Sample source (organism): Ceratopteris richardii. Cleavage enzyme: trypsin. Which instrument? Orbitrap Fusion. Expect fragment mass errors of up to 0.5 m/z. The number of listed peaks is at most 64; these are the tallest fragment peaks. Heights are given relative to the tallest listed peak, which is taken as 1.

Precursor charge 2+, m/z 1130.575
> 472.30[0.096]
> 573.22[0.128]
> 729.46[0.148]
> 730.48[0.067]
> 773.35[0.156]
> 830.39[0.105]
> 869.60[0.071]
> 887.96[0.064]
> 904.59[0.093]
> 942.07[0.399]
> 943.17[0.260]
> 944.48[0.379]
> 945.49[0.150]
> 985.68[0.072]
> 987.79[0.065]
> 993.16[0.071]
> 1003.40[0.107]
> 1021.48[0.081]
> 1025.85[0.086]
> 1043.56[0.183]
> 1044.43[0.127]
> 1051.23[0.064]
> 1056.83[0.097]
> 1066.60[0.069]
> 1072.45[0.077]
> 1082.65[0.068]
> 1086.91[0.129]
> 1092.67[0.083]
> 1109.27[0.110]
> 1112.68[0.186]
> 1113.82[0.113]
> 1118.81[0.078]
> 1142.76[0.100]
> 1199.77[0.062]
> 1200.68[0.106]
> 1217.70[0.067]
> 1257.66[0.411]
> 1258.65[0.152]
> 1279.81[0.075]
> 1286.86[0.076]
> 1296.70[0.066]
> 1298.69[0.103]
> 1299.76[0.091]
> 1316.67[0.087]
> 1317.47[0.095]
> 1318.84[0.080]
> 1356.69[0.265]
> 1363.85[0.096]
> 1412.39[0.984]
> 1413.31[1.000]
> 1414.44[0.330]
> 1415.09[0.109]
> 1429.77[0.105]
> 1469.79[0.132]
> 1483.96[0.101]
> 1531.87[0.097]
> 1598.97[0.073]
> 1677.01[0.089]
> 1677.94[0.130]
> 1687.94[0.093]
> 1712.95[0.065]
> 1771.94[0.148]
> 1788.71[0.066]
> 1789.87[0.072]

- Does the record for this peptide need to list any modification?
  None.

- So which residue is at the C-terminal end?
  R = arginine.

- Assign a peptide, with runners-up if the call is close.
  ETGFLNEIVDVVNTGVTPAER (confidence 99%)

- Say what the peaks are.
  472.30 -> y4, 573.22 -> y5, 729.46 -> y7, 730.48 -> y7 13C, 773.35 -> b7-H2O, 830.39 -> y8, 904.59 -> y17-H2O^2+ or b8, 944.48 -> y9, 945.49 -> y9 13C, 985.68 -> b9-H2O, 1003.40 -> b9, 1043.56 -> y10, 1044.43 -> y10 13C, 1142.76 -> y11, 1217.70 -> b11, 1257.66 -> y12, 1258.65 -> y12 13C, 1298.69 -> b12-H2O, 1299.76 -> b12-H2O 13C, 1316.67 -> b12, 1356.69 -> y13, 1469.79 -> y14, 1531.87 -> b14, 1598.97 -> y15, 1687.94 -> b16, 1712.95 -> y16, 1771.94 -> b17-NH3

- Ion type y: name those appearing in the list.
  y4, y5, y7, y8, y9, y10, y11, y12, y13, y14, y15 and y16.